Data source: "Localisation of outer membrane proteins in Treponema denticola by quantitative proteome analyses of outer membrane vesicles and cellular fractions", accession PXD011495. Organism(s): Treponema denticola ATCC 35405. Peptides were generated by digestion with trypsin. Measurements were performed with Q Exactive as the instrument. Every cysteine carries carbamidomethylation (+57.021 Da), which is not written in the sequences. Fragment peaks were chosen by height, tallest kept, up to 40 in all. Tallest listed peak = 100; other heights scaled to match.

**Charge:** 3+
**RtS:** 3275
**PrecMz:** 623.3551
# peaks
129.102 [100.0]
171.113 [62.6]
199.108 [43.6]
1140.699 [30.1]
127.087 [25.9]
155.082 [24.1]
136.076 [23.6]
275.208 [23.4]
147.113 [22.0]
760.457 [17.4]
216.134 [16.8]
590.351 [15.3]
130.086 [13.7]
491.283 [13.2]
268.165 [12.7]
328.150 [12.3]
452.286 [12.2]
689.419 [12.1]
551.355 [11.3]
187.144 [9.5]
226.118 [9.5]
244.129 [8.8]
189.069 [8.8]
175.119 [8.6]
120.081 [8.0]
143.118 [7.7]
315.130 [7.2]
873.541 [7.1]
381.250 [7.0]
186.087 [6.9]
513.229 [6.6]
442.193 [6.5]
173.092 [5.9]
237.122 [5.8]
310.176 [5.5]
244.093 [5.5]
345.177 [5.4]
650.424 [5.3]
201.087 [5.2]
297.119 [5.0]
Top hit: [Delta:H(2)C(2)]-TAENASKPGLLAVVTDKK (good)
PTMs: an acetaldehyde adduct on the N-terminus | Calculated mass: 1867.0415 Da | Intensity explained: 86% | Backbone bonds with an ion: 12 of 17 | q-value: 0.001
Interpreted peaks: {"127.087": "int. PG-CO", "129.102": "y1-H2O", "130.086": "y1-NH3", "147.113": "y1", "155.082": "int. PG", "171.113": "a2", "173.092": "int. AE-CO", "186.087": "int. NA", "199.108": "b2", "201.087": "int. AE", "216.134": "int. SK", "244.093": "int. EN", "244.129": "int. DK", "268.165": "int. PGL", "275.208": "y2", "297.119": "int. AEN-H2O", "315.130": "int. AEN", "328.150": "b3", "345.177": "int. TDK", "381.250": "int. PGLL", "442.193": "b4", "452.286": "int. PGLLA", "491.283": "y4", "513.229": "b5", "551.355": "int. PGLLAV", "590.351": "y5", "689.419": "y6", "760.457": "y7", "873.541": "y8", "1140.699": "y11"}